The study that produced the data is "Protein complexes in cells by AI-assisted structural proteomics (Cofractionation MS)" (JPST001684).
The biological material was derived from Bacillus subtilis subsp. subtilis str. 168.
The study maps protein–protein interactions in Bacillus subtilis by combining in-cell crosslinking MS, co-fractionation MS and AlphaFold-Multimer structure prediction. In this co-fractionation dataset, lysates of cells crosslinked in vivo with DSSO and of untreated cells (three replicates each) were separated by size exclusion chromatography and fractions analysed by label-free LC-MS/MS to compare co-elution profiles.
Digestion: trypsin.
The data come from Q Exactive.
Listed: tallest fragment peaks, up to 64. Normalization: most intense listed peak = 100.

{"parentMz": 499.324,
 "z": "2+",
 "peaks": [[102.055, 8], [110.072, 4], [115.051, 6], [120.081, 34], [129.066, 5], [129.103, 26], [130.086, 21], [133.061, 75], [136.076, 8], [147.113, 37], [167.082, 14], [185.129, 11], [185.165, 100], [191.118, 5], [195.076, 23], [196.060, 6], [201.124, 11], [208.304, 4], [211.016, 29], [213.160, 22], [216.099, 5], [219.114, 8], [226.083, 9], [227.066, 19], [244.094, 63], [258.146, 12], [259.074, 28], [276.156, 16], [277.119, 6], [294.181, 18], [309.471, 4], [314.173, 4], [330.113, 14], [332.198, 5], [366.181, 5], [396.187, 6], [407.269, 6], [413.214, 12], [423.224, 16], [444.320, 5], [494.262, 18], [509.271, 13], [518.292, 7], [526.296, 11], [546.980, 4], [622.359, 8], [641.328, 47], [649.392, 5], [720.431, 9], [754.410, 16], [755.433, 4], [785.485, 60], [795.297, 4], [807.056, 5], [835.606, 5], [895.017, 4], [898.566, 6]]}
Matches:
#1 VLGGNLALLK	good, 90%
Mods: none
Share of listed intensity explained: 30%
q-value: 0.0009
Protein's organism: Bacillus subtilis
Order taken from the database: G3-L6, A7-L9
Explained peaks: 129.103 is y1-H2O, 130.086 is y1-NH3, 147.113 is y1, 185.165 is a2, 213.160 is b2, 444.320 is y4, 720.431 is b8-H2O, 785.485 is y8, 898.566 is y9